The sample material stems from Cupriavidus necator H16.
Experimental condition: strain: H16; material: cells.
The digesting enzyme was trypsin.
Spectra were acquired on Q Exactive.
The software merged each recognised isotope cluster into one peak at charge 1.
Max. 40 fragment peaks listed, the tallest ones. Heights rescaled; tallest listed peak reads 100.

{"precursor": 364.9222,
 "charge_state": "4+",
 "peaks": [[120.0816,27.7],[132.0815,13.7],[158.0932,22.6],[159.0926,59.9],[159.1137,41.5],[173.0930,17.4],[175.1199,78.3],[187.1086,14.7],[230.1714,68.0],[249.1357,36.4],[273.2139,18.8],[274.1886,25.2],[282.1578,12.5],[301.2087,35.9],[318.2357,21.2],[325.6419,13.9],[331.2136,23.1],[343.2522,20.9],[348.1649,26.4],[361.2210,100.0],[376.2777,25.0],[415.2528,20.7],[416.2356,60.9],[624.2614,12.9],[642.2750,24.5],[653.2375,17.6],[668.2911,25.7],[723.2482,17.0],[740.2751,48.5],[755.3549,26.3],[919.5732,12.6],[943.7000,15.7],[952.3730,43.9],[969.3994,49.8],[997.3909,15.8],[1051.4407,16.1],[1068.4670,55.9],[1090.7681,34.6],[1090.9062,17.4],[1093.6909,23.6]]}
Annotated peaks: [(175.1199, "y1 +R"), (274.1886, "y2 +V"), (361.2210, "y3 +S"), (301.2087, "b1 +[TMT6plex]-A"), (416.2356, "b2 +D"), (740.2751, "b5 +NGD[Cation:Ca]"), (997.3909, "b7 +AW"), (158.0932, "y1-NH3"), (723.2482, "b5-NH3"), (273.2139, "a1"), (969.3994, "a7"), (159.0926, "W immonium"), (230.1714, "intact tag")]
Suggested sequence: [TMT6plex]-ADNGDAWVSVR plus a calcium ion in place of two protons (+37.947 Da), site not determined 90%
Protein's organism: Cupriavidus necator